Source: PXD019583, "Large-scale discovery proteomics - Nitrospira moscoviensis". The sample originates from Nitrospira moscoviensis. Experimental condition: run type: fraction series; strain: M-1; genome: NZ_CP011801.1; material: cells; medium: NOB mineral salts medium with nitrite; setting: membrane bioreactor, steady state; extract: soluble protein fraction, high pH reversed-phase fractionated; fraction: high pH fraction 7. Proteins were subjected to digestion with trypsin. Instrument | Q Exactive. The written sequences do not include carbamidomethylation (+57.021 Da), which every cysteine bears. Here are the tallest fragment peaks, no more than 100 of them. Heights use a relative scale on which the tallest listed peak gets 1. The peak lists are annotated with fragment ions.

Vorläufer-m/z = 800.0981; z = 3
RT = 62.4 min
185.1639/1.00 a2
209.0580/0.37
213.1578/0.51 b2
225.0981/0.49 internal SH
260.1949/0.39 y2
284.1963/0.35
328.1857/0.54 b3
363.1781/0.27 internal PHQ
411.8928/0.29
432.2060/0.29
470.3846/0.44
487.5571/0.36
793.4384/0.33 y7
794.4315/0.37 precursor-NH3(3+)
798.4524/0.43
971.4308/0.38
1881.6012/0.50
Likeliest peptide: LVDLSHQVTPHQIHDAAYLLK, low